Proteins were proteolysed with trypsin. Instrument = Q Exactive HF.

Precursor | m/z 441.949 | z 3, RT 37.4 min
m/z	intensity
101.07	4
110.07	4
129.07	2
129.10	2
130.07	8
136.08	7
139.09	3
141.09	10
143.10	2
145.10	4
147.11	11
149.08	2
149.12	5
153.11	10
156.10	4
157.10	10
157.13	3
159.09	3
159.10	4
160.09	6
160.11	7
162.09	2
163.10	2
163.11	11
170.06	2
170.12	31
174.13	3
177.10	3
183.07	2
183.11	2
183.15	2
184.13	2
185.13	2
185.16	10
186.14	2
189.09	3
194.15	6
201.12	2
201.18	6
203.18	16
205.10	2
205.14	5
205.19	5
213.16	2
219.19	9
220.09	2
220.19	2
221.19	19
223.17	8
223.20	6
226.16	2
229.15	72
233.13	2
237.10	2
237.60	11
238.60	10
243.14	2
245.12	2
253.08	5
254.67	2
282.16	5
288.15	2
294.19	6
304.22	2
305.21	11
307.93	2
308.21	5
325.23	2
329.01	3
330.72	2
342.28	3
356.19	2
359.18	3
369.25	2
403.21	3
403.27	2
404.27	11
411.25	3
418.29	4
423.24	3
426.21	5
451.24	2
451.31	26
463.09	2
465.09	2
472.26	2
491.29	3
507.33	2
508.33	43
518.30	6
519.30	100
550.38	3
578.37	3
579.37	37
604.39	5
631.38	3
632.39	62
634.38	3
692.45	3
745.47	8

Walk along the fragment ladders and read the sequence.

Precursor (3+) at m/z 441.949: neutral mass 1322.825 Da.

Starting from water plus a proton (19.018), the y series reads from the C-terminus:
y1 451.31: +432.29 = K(+304.21)
y2 508.33: +57.02 = G
y3 579.37: +71.04 = A
y4 692.45: +113.08 = L/I
The last y ion falls 631.38 short of MH+, which corresponds to unidentified residues

Reading from the N-terminal end, the b series starts at a proton (1.007):
b1 404.27: +403.26 = V with the terminal +304.21
b2 519.30: +115.03 = D
b3 632.39: +113.09 = L/I
b4 745.47: +113.08 = L/I
Remainder from the last b ion to MH+ minus water: 560.35 = a gap that fits K(+304.21) + Q (order open)

[+304.2054]-VDIIAGK[+304.2054] matches; calculated mass 1322.838 Da. Telling L from I takes more than these masses.

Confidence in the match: very likely, 90%
Annotated peaks: [(451.31, "y1"), (226.16, "y1++"), (508.33, "y2"), (254.67, "y2++"), (579.37, "y3"), (692.45, "y4"), (403.27, "y5++"), (404.27, "b1"), (519.30, "b2"), (632.39, "b3"), (745.47, "b4"), (604.39, "a3")]